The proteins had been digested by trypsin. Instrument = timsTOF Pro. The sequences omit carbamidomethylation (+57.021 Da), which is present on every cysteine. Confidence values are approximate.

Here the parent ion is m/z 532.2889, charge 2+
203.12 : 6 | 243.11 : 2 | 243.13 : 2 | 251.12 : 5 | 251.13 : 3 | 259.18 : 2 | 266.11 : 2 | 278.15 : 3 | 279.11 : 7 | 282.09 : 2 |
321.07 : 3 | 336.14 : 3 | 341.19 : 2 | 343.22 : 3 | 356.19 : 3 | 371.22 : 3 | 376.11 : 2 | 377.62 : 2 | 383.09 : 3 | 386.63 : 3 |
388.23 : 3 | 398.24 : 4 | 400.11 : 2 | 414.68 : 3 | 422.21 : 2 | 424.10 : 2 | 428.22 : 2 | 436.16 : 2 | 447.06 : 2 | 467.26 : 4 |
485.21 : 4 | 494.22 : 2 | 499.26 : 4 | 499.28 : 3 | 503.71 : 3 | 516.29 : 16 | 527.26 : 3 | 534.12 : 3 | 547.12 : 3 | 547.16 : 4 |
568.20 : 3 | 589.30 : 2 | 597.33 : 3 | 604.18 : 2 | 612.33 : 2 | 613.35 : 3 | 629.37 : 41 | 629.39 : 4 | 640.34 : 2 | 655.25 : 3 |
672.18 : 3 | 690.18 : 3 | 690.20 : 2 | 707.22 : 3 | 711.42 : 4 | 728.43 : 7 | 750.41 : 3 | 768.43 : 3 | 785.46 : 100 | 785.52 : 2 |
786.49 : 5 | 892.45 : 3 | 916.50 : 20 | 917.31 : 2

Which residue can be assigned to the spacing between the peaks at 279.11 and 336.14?
Measured gap 57.03 versus residue mass 57.02: a match to glycine (G).

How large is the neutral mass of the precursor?
That works out to 1062.563 Da: (m/z − 1.00728) × 2.

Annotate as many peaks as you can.
388.23 -> y3 | 516.29 -> y4 | 629.37 -> y5 | 728.43 -> y6 | 785.46 -> y7 | 916.50 -> y8 | 279.11 -> b2 | 336.14 -> b3 | 499.26 -> y4-NH3 | 612.33 -> y5-NH3 | 711.42 -> y6-NH3 | 768.43 -> y7-NH3 | 251.12 -> a2 | 356.19 -> int LQN | 398.24 -> int GVLQ

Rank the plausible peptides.
FMGVLQNVR 99%

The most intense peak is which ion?
The m/z 785.46 peak is y7, meaning the last 7 residues (GVLQNVR), charge 1+.

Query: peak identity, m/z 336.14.
The peak at m/z 336.14 is assigned to b3, which represents the first 3 residues (FMG), charge 1+.

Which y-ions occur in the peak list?
y3, y4, y5, y6, y7 and y8.

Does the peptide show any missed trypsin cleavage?
No missed cleavages.